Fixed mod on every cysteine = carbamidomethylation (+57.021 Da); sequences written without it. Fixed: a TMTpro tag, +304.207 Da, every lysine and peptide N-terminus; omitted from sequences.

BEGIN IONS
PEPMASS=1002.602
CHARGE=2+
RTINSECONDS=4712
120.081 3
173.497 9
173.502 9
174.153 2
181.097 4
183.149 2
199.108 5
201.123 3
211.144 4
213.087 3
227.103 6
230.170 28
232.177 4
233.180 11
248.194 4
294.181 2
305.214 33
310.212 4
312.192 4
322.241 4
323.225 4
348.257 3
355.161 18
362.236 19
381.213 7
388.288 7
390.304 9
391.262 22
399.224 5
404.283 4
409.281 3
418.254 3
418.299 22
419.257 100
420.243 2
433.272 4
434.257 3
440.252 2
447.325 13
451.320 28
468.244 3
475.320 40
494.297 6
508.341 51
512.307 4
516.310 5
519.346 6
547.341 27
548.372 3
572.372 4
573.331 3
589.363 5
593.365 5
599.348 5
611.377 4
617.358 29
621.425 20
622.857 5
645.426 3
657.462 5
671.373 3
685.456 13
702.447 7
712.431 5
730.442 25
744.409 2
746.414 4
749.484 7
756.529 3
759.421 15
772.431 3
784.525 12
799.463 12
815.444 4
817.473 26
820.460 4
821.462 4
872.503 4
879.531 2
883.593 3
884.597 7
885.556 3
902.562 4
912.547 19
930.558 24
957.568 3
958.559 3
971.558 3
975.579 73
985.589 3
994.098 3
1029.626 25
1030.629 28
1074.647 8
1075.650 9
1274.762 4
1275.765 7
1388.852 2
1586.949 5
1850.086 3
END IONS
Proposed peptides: {"NPTISLVPEQIGK": 0.99}
Share of listed intensity explained: 61%
Bond coverage: 11 of 12
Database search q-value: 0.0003
Protein: TOM1-like protein 1 (Tom1l1, F1LM81)
Marked peaks: 451.320 [y1+]; 508.341 [y2+]; 621.425 [y3+]; 749.484 [y4+]; 975.579 [y6+]; 1074.647 [y7+]; 1274.762 [y9+]; 419.257 [b1+]; 516.310 [b2+]; 617.358 [b3+]; 730.442 [b4+]; 817.473 [b5+]; 930.558 [b6+]; 1029.626 [b7+]; 957.568 [y6-H2O+]; 958.559 [y6-NH3+]; 599.348 [b3-H2O+]; 712.431 [b4-H2O+]; 799.463 [b5-H2O+]; 912.547 [b6-H2O+]; 391.262 [a1+]; 589.363 [a3+]; 702.447 [a4+]; 902.562 [a6+]; 994.098 [prec-NH3++]; 181.097 [PT-H2O internal]; 199.108 [PT internal]; 201.123 [IS internal]; 227.103 [PE internal]; 294.181 [PTI-H2O internal]; 310.212 [LVP internal]; 312.192 [PTI internal]; 355.161 [PEQ internal]; 399.224 [PTIS internal]; 468.244 [PEQI internal]; 512.307 [PTISL internal]; 611.377 [PTISLV internal]; 305.214 [intact tag]; 1030.629 [b7+ M+1]; 1075.650 [y7+ M+1]

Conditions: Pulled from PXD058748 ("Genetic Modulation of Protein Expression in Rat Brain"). The sample originates from Rattus norvegicus. Recorded for this sample: material: whole brain. Protease for the digest: trypsin. The fragmentation method was HCD, and the measurements were made on Orbitrap Fusion.